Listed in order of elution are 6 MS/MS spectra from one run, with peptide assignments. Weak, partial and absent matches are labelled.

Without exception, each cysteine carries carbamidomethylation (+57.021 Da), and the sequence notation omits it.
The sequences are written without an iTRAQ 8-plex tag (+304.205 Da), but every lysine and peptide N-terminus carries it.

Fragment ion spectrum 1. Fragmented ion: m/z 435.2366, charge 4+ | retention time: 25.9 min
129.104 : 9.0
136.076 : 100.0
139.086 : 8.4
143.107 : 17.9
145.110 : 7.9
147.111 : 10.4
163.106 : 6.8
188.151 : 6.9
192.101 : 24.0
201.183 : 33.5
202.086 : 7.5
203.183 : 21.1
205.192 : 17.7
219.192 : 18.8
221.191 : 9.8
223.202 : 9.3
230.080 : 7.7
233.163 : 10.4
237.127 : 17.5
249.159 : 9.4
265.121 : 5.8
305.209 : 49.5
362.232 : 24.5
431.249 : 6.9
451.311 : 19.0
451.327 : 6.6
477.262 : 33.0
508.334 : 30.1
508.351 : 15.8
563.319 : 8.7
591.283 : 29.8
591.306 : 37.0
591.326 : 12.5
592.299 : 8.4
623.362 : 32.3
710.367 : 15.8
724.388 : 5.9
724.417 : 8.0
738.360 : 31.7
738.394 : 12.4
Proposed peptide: RYQFDTDGK [45%]
Peak identities: 136.076 is immonium Y, 451.311 is y1, 508.334 is y2, 623.362 is y3, 724.417 is y4

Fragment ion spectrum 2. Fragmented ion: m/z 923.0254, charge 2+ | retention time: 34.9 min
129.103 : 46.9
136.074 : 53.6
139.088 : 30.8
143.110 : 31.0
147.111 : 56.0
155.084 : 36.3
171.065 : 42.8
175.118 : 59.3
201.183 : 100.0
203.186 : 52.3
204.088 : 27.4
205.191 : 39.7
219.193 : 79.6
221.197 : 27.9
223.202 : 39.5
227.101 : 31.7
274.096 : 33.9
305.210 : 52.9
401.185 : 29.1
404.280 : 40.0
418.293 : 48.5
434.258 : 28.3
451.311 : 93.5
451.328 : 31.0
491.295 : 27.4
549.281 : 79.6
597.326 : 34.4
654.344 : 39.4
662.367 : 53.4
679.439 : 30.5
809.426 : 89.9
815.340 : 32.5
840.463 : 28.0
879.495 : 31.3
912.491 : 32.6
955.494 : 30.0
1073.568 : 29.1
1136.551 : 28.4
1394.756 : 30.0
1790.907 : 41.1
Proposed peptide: no confident match

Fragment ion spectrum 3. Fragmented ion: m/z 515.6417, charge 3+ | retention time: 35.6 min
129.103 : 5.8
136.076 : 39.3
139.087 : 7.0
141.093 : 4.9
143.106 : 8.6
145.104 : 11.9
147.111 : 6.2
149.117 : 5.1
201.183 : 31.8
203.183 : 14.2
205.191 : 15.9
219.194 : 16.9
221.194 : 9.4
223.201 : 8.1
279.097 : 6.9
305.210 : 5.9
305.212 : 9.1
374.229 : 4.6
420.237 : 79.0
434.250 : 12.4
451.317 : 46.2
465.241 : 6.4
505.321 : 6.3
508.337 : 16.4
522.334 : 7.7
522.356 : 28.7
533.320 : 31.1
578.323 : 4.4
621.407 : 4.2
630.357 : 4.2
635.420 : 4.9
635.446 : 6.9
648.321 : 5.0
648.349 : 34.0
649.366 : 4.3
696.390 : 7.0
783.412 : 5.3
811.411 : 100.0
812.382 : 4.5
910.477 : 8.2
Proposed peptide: DLYDVLAK [95%]
Mods: only the fixed ones
Share of listed intensity explained: 59%
Bonds covered: 7 of 7
Organism: Felis catus
Peak identities: 136.076 is immonium Y, 279.097 is internal YD, 305.212 is tag ion, 420.237 is b1, 451.317 is y1, 505.321 is a2, 522.356 is y2, 533.320 is b2, 635.446 is y3, 696.390 is b3, 783.412 is a4, 811.411 is b4, 910.477 is b5

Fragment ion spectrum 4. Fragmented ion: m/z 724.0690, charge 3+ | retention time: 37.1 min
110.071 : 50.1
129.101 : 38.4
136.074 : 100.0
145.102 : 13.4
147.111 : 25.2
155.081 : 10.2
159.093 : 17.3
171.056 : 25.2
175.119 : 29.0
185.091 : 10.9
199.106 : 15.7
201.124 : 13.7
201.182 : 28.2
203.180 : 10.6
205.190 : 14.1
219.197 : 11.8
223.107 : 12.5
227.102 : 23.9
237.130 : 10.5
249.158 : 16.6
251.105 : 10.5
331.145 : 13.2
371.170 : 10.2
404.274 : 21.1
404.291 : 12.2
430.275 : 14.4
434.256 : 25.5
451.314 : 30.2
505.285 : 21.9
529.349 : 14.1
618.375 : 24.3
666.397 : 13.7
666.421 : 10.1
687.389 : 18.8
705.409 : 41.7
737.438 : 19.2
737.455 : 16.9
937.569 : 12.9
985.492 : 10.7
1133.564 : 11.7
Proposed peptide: no reliable match

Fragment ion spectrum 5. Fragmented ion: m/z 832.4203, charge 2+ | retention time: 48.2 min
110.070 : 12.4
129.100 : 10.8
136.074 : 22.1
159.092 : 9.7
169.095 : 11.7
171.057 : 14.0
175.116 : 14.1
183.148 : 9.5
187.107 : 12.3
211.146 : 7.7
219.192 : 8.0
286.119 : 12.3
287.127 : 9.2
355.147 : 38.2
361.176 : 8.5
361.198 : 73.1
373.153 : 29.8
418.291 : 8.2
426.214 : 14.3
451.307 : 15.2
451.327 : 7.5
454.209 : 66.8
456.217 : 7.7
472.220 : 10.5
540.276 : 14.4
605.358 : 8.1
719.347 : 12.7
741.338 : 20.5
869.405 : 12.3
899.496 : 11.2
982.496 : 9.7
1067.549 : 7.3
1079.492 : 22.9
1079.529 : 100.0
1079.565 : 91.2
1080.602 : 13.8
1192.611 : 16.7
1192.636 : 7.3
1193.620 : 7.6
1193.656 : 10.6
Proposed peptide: no reliable match

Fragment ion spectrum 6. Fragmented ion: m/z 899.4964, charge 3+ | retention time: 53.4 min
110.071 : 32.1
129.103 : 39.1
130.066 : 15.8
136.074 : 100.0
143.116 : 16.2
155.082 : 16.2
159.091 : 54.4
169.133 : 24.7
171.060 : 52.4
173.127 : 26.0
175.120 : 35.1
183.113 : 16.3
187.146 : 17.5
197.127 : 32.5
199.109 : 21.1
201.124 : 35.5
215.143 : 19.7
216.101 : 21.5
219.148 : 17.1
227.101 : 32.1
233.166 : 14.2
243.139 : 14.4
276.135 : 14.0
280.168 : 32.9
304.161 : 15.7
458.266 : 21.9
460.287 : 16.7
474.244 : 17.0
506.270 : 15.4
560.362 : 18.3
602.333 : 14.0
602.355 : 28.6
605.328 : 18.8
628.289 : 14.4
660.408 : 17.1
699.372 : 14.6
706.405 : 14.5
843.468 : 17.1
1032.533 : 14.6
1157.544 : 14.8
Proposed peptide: no reliable match

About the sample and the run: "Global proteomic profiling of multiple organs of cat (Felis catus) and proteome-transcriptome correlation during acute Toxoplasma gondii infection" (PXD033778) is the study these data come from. The analysed material came from Felis catus. Enzyme: trypsin. The instrument in this experiment was TripleTOF 5600.